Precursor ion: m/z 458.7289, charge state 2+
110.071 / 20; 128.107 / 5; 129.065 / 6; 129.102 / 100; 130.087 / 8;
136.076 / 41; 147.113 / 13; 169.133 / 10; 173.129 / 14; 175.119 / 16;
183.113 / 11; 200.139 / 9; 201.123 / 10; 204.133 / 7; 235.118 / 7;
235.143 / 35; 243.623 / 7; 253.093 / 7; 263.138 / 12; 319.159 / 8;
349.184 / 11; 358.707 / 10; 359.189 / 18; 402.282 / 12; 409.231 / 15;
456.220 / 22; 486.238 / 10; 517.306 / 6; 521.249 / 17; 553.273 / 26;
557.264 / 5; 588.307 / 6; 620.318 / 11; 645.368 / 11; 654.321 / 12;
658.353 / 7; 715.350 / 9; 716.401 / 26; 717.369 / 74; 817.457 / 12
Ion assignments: 110.071 -> immonium H; 129.102 -> y1-H2O; 130.087 -> y1-NH3; 136.076 -> immonium Y; 147.113 -> y1; 204.133 -> y2; 235.143 -> a2; 263.138 -> b2; 319.159 -> y3; 456.220 -> y4; 553.273 -> y5; 654.321 -> y6
Peptide call: VYTPHDGK
Estimated confidence: near certain
Modifications: none | Error: -1.9 ppm | Share of listed intensity explained: 46% | Bonds covered: 6 of 7 | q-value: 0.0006 | From protein: Spectrin beta chain, erythrocytic (Sptb, P15508) | Organism: Mus musculus | Observed mass: 915.443 Da | Order not fixed by the main ion series: V1-Y2

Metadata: The sample was obtained from Mus musculus. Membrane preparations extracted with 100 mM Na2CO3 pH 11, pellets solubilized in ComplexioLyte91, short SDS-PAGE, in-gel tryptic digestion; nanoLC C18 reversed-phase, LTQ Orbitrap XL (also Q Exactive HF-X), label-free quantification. Sample conditions: genotype: wild type; material: spleen; extract: integral membrane fraction (carbonate-extracted); time: adult. The sample was digested using trypsin.